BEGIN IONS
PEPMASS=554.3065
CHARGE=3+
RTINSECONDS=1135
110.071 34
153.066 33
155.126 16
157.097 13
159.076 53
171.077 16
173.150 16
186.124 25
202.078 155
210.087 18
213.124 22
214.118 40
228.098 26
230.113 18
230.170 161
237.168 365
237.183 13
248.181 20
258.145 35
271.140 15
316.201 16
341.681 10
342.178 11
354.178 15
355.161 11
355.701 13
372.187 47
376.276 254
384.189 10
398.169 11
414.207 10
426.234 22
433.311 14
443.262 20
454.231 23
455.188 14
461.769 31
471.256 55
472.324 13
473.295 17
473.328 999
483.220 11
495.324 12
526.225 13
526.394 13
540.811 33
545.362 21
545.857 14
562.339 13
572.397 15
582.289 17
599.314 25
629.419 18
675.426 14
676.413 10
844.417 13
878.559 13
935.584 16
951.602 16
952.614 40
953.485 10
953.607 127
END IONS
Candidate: TGVNVQTSGSTGVPK[TMT6plex]
Confidence: almost certain
Molecular formula: C67[13C]4H122N19[15N]O25 | Precursor mass error: -1.1 ppm | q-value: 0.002
Interpreted peaks:
376.276,y1
473.328,y2
237.168,y2^2
572.397,y3
629.419,y4
159.076,b2
258.145,b3
372.187,b4
471.256,b5
599.314,b6
844.417,b9
354.178,b4-18
355.161,b4-17
454.231,b5-17
582.289,b6-17
443.262,a5
157.097,GV internal
186.124,VN-28 internal
214.118,VN internal
230.113,QT internal
271.140,GVN internal
342.178,NVQ internal
230.170,tag ion

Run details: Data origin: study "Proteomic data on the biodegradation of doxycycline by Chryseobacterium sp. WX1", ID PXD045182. Source organism: Chryseobacterium sp. P567. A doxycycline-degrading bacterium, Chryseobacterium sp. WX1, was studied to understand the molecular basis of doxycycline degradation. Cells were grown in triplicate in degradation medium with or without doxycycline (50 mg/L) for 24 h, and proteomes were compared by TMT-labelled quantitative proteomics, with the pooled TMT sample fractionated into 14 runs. Cells lysed in 8 M urea/1% SDS with sonication, BCA quantified, reduced, alkylated, digested; peptides TMT-labelled, pooled, fractionated by high-pH C18 UPLC; fractions analysed on Orbitrap Exploris 480. The sample was digested using trypsin. Fragment spectra were generated by HCD and measured on Orbitrap Exploris 480.